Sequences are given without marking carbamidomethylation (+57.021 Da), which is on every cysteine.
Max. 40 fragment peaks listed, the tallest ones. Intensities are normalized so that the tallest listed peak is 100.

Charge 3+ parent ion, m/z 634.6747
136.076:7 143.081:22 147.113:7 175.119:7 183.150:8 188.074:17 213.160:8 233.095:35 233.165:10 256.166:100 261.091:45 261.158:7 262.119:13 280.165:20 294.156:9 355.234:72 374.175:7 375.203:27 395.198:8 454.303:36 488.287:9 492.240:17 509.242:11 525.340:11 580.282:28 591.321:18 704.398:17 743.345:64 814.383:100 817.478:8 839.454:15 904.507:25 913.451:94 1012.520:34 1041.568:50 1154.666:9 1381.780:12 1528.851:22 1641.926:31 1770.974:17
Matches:
- MELFNIIHSLLVSNGSK	99%
Chemical formula: C85H140N22O25S
Explained intensity: 31%
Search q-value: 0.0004
From protein: U-box domain-containing protein (NEMVEDRAFT_v1g166242, A7S487)
Taxon: Nematostella vectensis
Observed mass: 1901.002 Da
Residues the ladder does not order: N5-I7, L11-V12, S13-S16
Interpreted peaks: 147.113: y1+ | 492.240: y5+ | 704.398: y7+ | 817.478: y8+ | 904.507: y9+ | 1041.568: y10+ | 1381.780: y13+ | 1528.851: y14+ | 1641.926: y15+ | 1770.974: y16+ | 261.091: b2+ | 374.175: b3+ | 233.095: a2+ | 375.203: int. LFN | 488.287: int. LFNI

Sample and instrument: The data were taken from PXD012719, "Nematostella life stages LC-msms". Sample source (organism): Nematostella vectensis. The protease here was trypsin. Instrument used: Q Exactive. The peak lists were processed by MaxQuant, which moves fragments of known charge to their 1+ m/z.